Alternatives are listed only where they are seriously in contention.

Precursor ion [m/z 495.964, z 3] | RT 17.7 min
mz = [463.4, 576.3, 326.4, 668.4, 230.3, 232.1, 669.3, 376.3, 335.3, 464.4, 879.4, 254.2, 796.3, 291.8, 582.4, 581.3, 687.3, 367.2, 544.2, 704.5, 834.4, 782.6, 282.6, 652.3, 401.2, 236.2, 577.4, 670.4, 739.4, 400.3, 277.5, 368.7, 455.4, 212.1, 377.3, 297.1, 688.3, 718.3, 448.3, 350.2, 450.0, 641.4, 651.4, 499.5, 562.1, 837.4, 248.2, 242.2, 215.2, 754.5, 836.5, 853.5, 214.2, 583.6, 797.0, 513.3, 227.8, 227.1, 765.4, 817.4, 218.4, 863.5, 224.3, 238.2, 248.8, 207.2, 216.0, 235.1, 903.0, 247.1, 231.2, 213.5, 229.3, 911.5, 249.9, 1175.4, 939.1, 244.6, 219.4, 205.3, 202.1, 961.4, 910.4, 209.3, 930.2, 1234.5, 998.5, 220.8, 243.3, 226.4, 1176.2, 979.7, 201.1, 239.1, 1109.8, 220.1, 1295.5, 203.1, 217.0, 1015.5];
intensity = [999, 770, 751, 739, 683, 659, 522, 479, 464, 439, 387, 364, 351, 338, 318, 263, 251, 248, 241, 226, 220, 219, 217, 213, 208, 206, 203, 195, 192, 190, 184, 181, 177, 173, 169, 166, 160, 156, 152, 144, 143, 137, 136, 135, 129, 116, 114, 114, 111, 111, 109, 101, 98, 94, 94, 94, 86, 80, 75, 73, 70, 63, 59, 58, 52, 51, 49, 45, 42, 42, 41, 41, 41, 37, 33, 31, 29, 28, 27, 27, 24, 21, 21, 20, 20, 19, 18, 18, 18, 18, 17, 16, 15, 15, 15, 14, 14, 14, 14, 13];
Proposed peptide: [TMT6plex]-HSQSLQLSK[TMT6plex]
Chance of being right: 99%
Formula: C59[13C]8H114N16[15N]2O19; Calculated mass: 1484.8717 Da; Explained intensity: 39%; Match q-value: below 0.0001; Measured neutral mass: 1484.870 Da; Residues whose order the peaks leave open: none
Assignments: 463.4 = y2, 576.3 = y3, 326.4 = b4-18^2+, 232.1 = y2^2+, 376.3 = y1, 335.3 = b4^2+, 291.8 = b3^2+, 582.4 = b3, 367.2 = b1, 704.5 = y4, 782.6 = b5, 577.4 = y3 13C, 400.3 = y5-18^2+, 377.3 = y1 13C, 651.4 = b4-18, 583.6 = b3 13C, 227.8 = b2^2+, 765.4 = b5-17, 817.4 = y5, 910.4 = b6

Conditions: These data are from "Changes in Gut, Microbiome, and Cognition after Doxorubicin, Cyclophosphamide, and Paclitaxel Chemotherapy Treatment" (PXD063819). The sample was sourced from Mus musculus. Digestion: trypsin. Which instrument? Orbitrap Eclipse. Fragments were measured at unit resolution, so match them within 0.5 m/z.